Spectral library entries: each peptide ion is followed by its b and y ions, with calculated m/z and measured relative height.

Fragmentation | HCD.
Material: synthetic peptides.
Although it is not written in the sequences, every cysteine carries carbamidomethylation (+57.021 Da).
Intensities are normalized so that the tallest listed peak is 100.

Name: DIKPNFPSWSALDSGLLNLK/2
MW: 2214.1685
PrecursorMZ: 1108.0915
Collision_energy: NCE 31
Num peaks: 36
147.113 17 y1
229.118 5 b2
260.197 22 y2
357.213 19 b3
374.240 36 y3
454.266 4 b4
522.308 12 y10++
568.309 7 b5
657.429 11 y6
715.377 39 b6
744.461 52 y7
750.906 11 y14++
808.391 5 b15++
824.441 16 y15++
859.488 20 y8
881.462 4 y16++
899.462 6 b8
921.475 9 b17++
929.989 50 y17++
972.572 16 y9
994.036 35 y18++
1043.609 16 y10
1050.578 13 y19++
1085.542 6 b9
1130.642 35 y11
1243.611 8 b11
1316.721 10 y12
1356.695 4 b12
1403.753 14 y13
1471.722 8 b13
1500.806 100 y14
1647.874 10 y15
1728.859 3 b16
1761.917 6 y16
1841.943 9 b17
1858.970 51 y17

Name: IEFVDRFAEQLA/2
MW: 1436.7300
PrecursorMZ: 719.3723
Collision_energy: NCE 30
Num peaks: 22
203.139 37 y2
243.134 100 b2
331.198 5 y3
390.202 24 b3
454.237 2 b7++
489.271 2 b4
489.756 4 b8++
531.277 3 y5
554.277 14 b9++
604.298 5 b5
618.306 15 b10++
674.848 5 b11++
760.399 11 b6
834.447 7 y7
907.467 8 b7
949.474 17 y8
978.504 27 b8
1048.542 16 y9
1107.547 61 b9
1195.611 44 y10
1235.605 80 b10
1324.653 5 y11

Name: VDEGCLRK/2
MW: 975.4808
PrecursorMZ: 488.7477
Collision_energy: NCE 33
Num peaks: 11
147.113 13 y1
215.103 34 b2
303.214 8 y2
317.179 11 y5++
381.700 23 y6++
416.298 9 y3
439.213 44 y7++
576.329 11 y4
633.350 58 y5
762.393 66 y6
877.420 100 y7

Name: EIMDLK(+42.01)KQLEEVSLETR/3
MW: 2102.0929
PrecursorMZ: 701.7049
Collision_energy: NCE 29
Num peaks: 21
175.119 7 y1
243.134 29 b2
276.167 22 y2
405.209 18 y3
489.201 5 b4
514.776 7 b8++
518.293 24 y4
602.314 5 y10++
605.325 100 y5
666.362 32 y11++
704.394 46 y6
751.415 29 y12++
807.957 22 y13++
833.436 61 y7
865.470 51 y14++
930.990 100 y15++
962.479 57 y8
1028.544 22 b8
1075.563 17 y9
1203.622 8 y10
1331.717 6 y11

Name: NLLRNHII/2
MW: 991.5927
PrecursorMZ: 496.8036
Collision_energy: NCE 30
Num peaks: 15
132.102 19 y1
228.134 7 b2
245.186 12 y2
249.163 3 b4++
341.218 3 b3
374.714 89 b6++
382.245 2 y3
383.240 3 y6++
431.256 38 b7++
439.782 3 y7++
611.362 11 b5
652.389 8 y5
748.421 100 b6
765.473 20 y6
861.505 2 b7

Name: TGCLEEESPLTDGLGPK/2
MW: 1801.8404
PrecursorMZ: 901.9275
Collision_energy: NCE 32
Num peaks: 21
147.113 2 y1
159.076 6 b2
244.166 10 y2
301.187 36 y3
319.107 81 b3
414.271 9 y4
432.191 11 b4
471.293 59 y5
561.234 9 b5
586.320 19 y6
687.367 27 y7
690.276 5 b6
800.451 9 y8
819.319 2 b7
897.504 100 y9
906.351 1 b8
984.536 84 y10
1113.579 44 y11
1242.621 54 y12
1371.664 49 y13
1484.748 20 y14